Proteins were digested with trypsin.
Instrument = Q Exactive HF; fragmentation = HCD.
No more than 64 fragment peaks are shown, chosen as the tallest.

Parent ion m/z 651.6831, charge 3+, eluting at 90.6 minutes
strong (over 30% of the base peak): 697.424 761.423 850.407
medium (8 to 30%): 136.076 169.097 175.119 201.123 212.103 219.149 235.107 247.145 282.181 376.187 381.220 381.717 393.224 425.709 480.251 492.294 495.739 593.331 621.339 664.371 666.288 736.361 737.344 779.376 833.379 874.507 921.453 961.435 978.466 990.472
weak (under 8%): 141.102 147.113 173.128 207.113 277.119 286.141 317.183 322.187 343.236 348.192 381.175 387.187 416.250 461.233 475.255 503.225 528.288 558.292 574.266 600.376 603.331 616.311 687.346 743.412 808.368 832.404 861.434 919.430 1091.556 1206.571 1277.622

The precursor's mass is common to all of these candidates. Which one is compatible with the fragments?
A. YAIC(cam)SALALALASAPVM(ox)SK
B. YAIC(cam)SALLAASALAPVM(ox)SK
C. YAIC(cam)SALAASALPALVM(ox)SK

C: YAIC(cam)SALAASALPALVM(ox)SK. Matches (b and y ions) = 8 for A, 9 for B and 14 for C.

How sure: 0.99
Assignments: 136.076 (immonium Y), 141.102 (internal-PA-CO), 147.113 (y1), 169.097 (internal-PA), 207.113 (a2), 235.107 (b2), 282.181 (internal-ALP), 317.183 (y3-CH4SO), 348.192 (b3), 381.175 (y3), 381.220 (y7++), 416.250 (y4-CH4SO), 480.251 (y4), 528.288 (internal-PALVM(ox)), 593.331 (y5), 600.376 (y6-CH4SO), 664.371 (y6), 666.288 (b6), 697.424 (y7-CH4SO), 743.412 (y7-H2O), 761.423 (y7), 779.376 (b7), 832.404 (b8-H2O), 850.407 (b8), 874.507 (y8), 921.453 (b9), 990.472 (b10-H2O)